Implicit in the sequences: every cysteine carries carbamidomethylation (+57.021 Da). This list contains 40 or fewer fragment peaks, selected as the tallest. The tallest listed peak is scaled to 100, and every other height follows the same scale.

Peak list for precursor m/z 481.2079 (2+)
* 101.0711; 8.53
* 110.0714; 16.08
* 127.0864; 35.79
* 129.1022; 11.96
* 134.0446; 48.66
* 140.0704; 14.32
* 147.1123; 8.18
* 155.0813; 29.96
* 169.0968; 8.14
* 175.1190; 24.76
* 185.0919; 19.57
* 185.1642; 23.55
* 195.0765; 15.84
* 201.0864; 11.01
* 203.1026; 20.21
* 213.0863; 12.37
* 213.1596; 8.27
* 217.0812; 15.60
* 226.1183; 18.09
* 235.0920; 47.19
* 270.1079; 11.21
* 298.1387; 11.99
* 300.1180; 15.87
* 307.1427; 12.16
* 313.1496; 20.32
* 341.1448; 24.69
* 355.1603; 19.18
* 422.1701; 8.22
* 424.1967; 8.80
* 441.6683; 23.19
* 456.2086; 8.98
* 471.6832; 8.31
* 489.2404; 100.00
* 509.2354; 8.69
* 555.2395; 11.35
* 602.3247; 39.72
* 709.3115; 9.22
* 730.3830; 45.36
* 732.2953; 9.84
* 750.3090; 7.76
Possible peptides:
- GPAEAEATTD | confident
PTMs: none
Theoretical neutral mass: 960.4036 Da
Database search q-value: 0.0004
Taxon: Mus musculus
Fragment assignments:
* 101.0711; 8.53 [?]
* 110.0714; 16.08 [?]
* 127.0864; 35.79 [a2]
* 129.1022; 11.96 [?]
* 134.0446; 48.66 [y1]
* 140.0704; 14.32 [?]
* 147.1123; 8.18 [?]
* 155.0813; 29.96 [b2]
* 169.0968; 8.14 [?]
* 175.1190; 24.76 [?]
* 185.0919; 19.57 [?]
* 185.1642; 23.55 [?]
* 195.0765; 15.84 [?]
* 201.0864; 11.01 [?]
* 203.1026; 20.21 [?]
* 213.0863; 12.37 [?]
* 213.1596; 8.27 [?]
* 217.0812; 15.60 [y2-H2O]
* 226.1183; 18.09 [b3]
* 235.0920; 47.19 [y2]
* 270.1079; 11.21 [?]
* 298.1387; 11.99 [int(PAE)]
* 300.1180; 15.87 [?]
* 307.1427; 12.16 [?]
* 313.1496; 20.32 [?]
* 341.1448; 24.69 [?]
* 355.1603; 19.18 [b4]
* 422.1701; 8.22 [?]
* 424.1967; 8.80 [?]
* 441.6683; 23.19 [?]
* 456.2086; 8.98 [?]
* 471.6832; 8.31 [?]
* 489.2404; 100.00 [?]
* 509.2354; 8.69 [?]
* 555.2395; 11.35 [b6]
* 602.3247; 39.72 [?]
* 709.3115; 9.22 [b8-H2O]
* 730.3830; 45.36 [?]
* 732.2953; 9.84 [?]
* 750.3090; 7.76 [?]

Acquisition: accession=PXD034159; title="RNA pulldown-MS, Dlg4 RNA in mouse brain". Sample origin: Mus musculus. Sample details: material: brain lysate; extract: RNA pulldown eluate (biotin elution). The protease here was trypsin. The mass spectrometer was Q Exactive HF.